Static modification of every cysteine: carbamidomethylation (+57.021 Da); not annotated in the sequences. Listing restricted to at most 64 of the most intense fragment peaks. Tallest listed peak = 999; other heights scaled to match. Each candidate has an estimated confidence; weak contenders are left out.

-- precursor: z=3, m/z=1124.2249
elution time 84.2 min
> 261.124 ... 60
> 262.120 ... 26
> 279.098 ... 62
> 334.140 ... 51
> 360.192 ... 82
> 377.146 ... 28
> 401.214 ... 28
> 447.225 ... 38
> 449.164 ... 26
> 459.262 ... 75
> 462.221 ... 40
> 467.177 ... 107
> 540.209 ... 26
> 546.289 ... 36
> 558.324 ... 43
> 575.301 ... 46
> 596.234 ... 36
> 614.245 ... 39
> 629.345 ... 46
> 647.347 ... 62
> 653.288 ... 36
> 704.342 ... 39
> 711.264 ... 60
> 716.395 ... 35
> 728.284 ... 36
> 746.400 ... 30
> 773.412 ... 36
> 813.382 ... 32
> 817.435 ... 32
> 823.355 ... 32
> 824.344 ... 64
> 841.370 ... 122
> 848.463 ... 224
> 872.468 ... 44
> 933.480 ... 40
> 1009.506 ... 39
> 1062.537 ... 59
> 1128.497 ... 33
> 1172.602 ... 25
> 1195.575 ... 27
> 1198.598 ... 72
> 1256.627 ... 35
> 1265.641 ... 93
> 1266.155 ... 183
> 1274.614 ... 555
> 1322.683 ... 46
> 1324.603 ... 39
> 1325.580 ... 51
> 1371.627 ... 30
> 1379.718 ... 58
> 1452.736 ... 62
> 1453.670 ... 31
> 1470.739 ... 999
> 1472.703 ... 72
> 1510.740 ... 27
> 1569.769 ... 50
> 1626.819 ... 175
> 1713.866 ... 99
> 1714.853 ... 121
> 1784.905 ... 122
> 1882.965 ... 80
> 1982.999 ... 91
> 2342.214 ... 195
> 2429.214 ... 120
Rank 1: STYDFNITSPYVVVASGVPVPDETKELGEEK
Certainty: confident
Calculated mass: 3369.6504 Da | Bond coverage: 17 of 30 | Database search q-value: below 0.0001 | Taxon: Sordaria macrospora
Assigned peaks: 261.124: int PY | 262.120: int FN | 279.098: int YD | 334.140: b3-H2O | 360.192: int PYV | 377.146: int DFN | 447.225: int SPYV | 449.164: b4-H2O | 459.262: int PYVV | 462.221: y4 | 467.177: b4 | 540.209: int YDFN | 558.324: int PYVVV | 575.301: y5 | 596.234: b5-H2O | 614.245: b5 | 704.342: y6 | 711.264: b6-NH3 | 728.284: b6 | 823.355: b7-H2O | 824.344: b7-NH3 | 841.370: b7 | 933.480: y8 | 1062.537: y9 | 1256.627: y24-H2O++ | 1265.641: y24++ | 1274.614: y11 | 1371.627: b12-NH3 | 1452.736: y27++ | 1470.739: y13 | 1569.769: b14-NH3 | 1626.819: y15 | 1713.866: y16 | 1784.905: y17 | 1982.999: y19 | 2342.214: y22 | 2429.214: y23

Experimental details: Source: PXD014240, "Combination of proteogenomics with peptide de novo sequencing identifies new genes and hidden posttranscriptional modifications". The sample was prepared from Sordaria macrospora. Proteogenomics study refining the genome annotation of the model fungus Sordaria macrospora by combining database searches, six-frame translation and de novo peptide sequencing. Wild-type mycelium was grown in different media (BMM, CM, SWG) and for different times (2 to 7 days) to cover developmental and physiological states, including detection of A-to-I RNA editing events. The protease here was trypsin.